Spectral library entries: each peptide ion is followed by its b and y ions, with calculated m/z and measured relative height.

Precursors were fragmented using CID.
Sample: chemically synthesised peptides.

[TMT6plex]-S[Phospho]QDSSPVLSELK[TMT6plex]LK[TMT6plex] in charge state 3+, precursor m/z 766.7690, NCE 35
<peaks>
    376.276: 34 y1
    397.169: 5 b1
    423.812: 4 y3 2+
    480.355: 18 y4 2+
    489.360: 18 y2
    525.227: 3 b2
    544.876: 8 y5 2+
    588.392: 13 y6 2+
    640.254: 30 b3
    644.934: 21 y7 2+
    694.468: 7 y8 2+
    727.286: 4 b4
    742.994: 32 y9 2+
    786.510: 10 y10 2+
    814.318: 5 b5
    830.026: 100 y11 2+
    846.618: 12 y3
    887.540: 10 y12 2+
    905.474: 10 b12 2+
    911.371: 4 b6
    951.569: 23 y13 2+
    959.702: 9 y4
    962.016: 8 b13 2+
    1010.439: 4 b7
    1088.744: 5 y5
    1123.523: 2 b8
    1175.776: 9 y6
    1288.860: 2 y7
    1339.598: 2 b10
    1484.982: 1 y9
</peaks>

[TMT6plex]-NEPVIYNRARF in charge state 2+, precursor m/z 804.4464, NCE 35
<peaks>
    344.213: 6 b1
    393.224: 2 y3
    473.256: 25 b2
    568.322: 10 y9 2+
    608.338: 5 b8 2+
    643.856: 2 b9 2+
    669.377: 5 b4
    721.907: 100 b10 2+
    782.461: 12 b5
    826.432: 1 y6
    945.524: 3 b6
    1059.567: 2 b7
    1135.637: 15 y9
    1215.668: 2 b8
    1286.705: 2 b9
</peaks>

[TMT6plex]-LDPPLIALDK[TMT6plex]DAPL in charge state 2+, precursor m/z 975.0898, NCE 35
<peaks>
    343.254: 5 b1
    458.281: 80 b2
    746.453: 7 y12 2+
    765.471: 3 b5
    767.984: 3 b10 2+
    772.477: 19 y5
    825.498: 54 b11 2+
    861.016: 26 b12 2+
    878.555: 6 b6
    887.504: 4 y6
    909.542: 2 b13 2+
    949.592: 2 b7
    1000.588: 3 y7
    1062.676: 1 b8
    1071.625: 8 y8
    1177.703: 12 b9
    1184.709: 3 y9
    1297.793: 2 y10
    1394.846: 3 y11
    1491.898: 100 y12
    1606.925: 4 y13
</peaks>

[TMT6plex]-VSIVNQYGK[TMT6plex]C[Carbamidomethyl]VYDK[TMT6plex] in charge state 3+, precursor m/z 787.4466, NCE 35
<peaks>
    329.239: 12 b1
    376.276: 54 y1
    377.221: 9 y4 2+
    416.271: 12 b2
    491.303: 7 y2
    529.355: 14 b3
    628.423: 14 b4
    635.865: 4 y6 2+
    654.366: 17 y3
    664.376: 16 y7 2+
    724.437: 27 b9 2+
    742.466: 8 b5
    745.908: 14 y8 2+
    753.434: 10 y4
    804.453: 17 b10 2+
    809.937: 6 y9 2+
    853.987: 20 b11 2+
    866.958: 24 y10 2+
    870.525: 11 b6
    913.465: 11 y5
    916.492: 29 y11 2+
    935.518: 8 b12 2+
    973.034: 9 y12 2+
    993.032: 100 b13 2+
    1016.551: 59 y13 2+
    1033.588: 6 b7
    1090.609: 4 b8
    1327.744: 3 y7
    1447.867: 1 b9
    1831.978: 1 y11
</peaks>

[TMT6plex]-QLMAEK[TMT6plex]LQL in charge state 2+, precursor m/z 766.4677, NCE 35
<peaks>
    358.229: 17 b1
    471.313: 11 b2
    580.349: 28 b6 2+
    587.857: 11 y8 2+
    602.353: 14 b3
    636.891: 39 b7 2+
    673.390: 6 b4
    700.920: 100 b8 2+
    730.502: 14 y4
    802.433: 11 b5
    859.545: 6 y5
    930.582: 17 y6
    1061.623: 14 y7
    1174.707: 17 y8
</peaks>

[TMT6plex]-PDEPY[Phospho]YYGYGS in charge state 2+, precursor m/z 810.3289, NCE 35
<peaks>
    326.135: 5 y3
    327.223: 2 b1
    383.156: 8 y4
    442.250: 9 b2
    546.219: 15 y5
    571.292: 20 b3
    668.345: 9 b4
    709.283: 39 y6
    911.375: 12 b5
    1049.365: 15 y8
    1074.438: 26 b6
    1178.408: 6 y9
    1237.502: 47 b7
    1293.435: 8 y10
    1294.523: 100 b8
    1457.586: 14 b9
</peaks>

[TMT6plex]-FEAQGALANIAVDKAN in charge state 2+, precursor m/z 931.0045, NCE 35
<peaks>
    332.193: 3 y3
    377.239: 3 b1
    447.220: 7 y4
    458.248: 5 y9 2+
    506.281: 7 b2
    514.790: 3 y10 2+
    546.288: 3 y5
    577.318: 5 b3
    617.325: 7 y6
    642.849: 5 y13 2+
    678.367: 5 y14 2+
    705.377: 19 b4
    730.409: 7 y7
    742.889: 24 y15 2+
    762.398: 9 b5
    829.459: 19 b14 2+
    833.435: 45 b6
    844.452: 7 y8
    864.978: 100 b15 2+
    915.489: 14 y9
    946.520: 22 b7
    1017.557: 24 b8
    1028.573: 3 y10
    1099.611: 3 y11
    1131.600: 21 b9
    1156.632: 5 y12
    1244.684: 29 b10
    1284.691: 2 y13
    1315.721: 22 b11
    1355.728: 3 y14
    1414.789: 21 b12
    1484.770: 2 y15
    1529.816: 17 b13
</peaks>

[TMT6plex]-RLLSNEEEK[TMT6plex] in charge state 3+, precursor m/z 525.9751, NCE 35
<peaks>
    193.639: 2 b1 2+
    306.723: 2 b3 2+
    350.239: 4 b4 2+
    376.276: 100 y1
    386.271: 4 b1
    407.261: 33 b5 2+
    439.227: 4 y5 2+
    471.782: 69 b6 2+
    482.743: 20 y6 2+
    499.355: 9 b2
    505.318: 91 y2
    536.303: 29 b7 2+
    595.827: 20 y8 2+
    600.825: 33 b8 2+
    612.439: 4 b3
    634.361: 42 y3
    699.471: 2 b4
    763.404: 11 y4
    813.514: 2 b5
    877.446: 4 y5
    942.557: 4 b6
    964.478: 2 y6
    1200.642: 2 b8
</peaks>

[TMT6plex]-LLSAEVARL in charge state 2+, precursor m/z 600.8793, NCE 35
<peaks>
    229.658: 7 y4 2+
    288.203: 2 y2
    343.254: 41 b1
    359.240: 3 y3
    456.338: 26 b2
    458.309: 52 y4
    535.332: 54 b8 2+
    587.351: 7 y5
    614.407: 15 b4
    658.388: 11 y6
    743.450: 100 b5
    745.420: 48 y7
    842.518: 34 b6
    858.504: 56 y8
    913.556: 23 b7
</peaks>

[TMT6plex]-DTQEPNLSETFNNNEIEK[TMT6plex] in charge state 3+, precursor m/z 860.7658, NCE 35
<peaks>
    345.197: 6 b1
    376.276: 49 y1
    431.248: 2 y5 2+
    446.245: 2 b2
    488.269: 13 y6 2+
    505.318: 88 y2
    545.291: 11 y7 2+
    574.303: 19 b3
    618.402: 76 y3
    669.349: 20 y9 2+
    703.346: 100 b4
    733.870: 7 y10 2+
    747.445: 33 y4
    777.386: 13 y11 2+
    800.399: 5 b5
    833.928: 48 y12 2+
    861.488: 1 y5
    890.949: 2 y13 2+
    914.442: 23 b6
    939.476: 29 y14 2+
    975.531: 26 y6
    1003.997: 2 y15 2+
    1027.526: 57 b7
    1068.026: 1 y16 2+
    1089.574: 39 y7
    1114.558: 20 b8
    1118.550: 2 y17 2+
    1236.642: 9 y8
    1243.600: 34 b9
    1337.690: 7 y9
    1344.648: 15 b10
    1466.732: 2 y10
    1491.716: 15 b11
    1553.765: 2 y11
    1605.759: 4 b12
    1719.802: 2 b13
</peaks>